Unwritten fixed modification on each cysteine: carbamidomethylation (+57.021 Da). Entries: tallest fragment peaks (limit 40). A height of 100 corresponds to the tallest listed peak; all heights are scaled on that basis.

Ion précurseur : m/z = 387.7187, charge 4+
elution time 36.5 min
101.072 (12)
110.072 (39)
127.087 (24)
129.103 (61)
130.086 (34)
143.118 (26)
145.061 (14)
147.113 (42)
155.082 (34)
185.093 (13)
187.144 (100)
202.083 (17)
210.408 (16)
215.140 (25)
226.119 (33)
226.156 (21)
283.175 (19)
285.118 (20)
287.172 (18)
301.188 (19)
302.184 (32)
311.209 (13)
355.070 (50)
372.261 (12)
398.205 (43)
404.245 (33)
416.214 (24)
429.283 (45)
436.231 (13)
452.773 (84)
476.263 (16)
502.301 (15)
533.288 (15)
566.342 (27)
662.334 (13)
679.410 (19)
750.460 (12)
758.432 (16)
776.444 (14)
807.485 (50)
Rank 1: TLSGGIDPGALHGPKK
Confidence in the match: very strong
Calculated mass: 1546.8467 Da
Error: -0.7 ppm
Backbone bonds with an ion: 9 of 15
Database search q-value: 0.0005
From protein: Transcription termination factor Rho (rho, Q180Y6)
Residues: 394-409
Neutral mass: 1546.846 Da
Order not fixed by the main ion series: T1-L2, S3-G5, I6-D7, A10-L11, P14-K15
Fragment ions: 147.113 y(1), 372.261 y(3), 429.283 y(4), 566.342 y(5), 750.460 y(7), 807.485 y(8), 404.245 y(8) 2+, 452.773 y(9) 2+, 302.184 y(9) 3+, 215.140 b(2), 416.214 b(5), 129.103 y(1)-H2O, 130.086 y(1)-NH3, 398.205 b(5)-H2O, 187.144 a(2), 127.087 internal PG-CO, 145.061 internal SG, 155.082 internal PG, 202.083 internal SGG, 226.119 internal PGA, 226.156 internal PK, 283.175 internal GPK, 476.263 internal PGALH, 110.072 imm. H

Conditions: Material from Clostridioides difficile 630 was analysed. Sample details: strain: 630; material: spores; extract: total spore proteins, urea 8 M. Digestion of the proteins employed trypsin. The instrument in this experiment was Q Exactive HF; ions were fragmented by HCD.